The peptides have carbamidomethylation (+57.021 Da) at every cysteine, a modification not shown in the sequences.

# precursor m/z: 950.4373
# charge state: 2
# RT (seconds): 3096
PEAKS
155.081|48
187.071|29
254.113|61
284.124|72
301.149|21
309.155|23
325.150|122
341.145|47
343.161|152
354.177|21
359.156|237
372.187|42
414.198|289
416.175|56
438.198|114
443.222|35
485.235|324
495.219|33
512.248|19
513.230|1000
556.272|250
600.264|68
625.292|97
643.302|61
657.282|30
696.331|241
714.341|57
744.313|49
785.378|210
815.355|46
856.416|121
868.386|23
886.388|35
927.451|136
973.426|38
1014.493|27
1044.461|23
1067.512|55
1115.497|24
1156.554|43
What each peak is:
ion	m/z
y(4)	359.156
y(5) +G	416.175
y(6) +P	513.230
y(7) +S	600.264
y(8) +G	657.282
y(9) +S	744.313
y(10) +A	815.355
y(11) +A	886.388
y(12) +S	973.426
y(13) +A	1044.461
y(14) +A	1115.497
b(4)	343.161
b(5) +A	414.198
b(6) +A	485.235
b(7) +A	556.272
b(8) +S	643.302
b(9) +A	714.341
b(10) +A	785.378
b(11) +A	856.416
b(12) +A	927.451
b(13) +S	1014.493
b(15) +AA	1156.554
y(2)-H2O	187.071
y(4)-H2O	341.145
y(6)-H2O	495.219
y(11)-H2O	868.386
b(3)-H2O	254.113
b(4)-H2O	325.150
b(8)-H2O	625.292
b(9)-H2O	696.331
b(14)-H2O	1067.512
internal-PG	155.081
internal-PGE	284.124
internal-ASAA	301.149
internal-PGPG	309.155
internal-PGPGE	438.198
Best candidate: [Acetyl]-AASAAAASAAAASAASGSPGPGEG (confident)
Formula: C76H122N24O33 | Organism: Homo sapiens | Observed mass: 1898.860 Da

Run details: The specimen is from Homo sapiens. Sample conditions: method: SILAC-SPROX, Q Exactive; silac mixed cell lines: MCF-7 and MDA-MB-231. For these spectra the fragmentation method was HCD.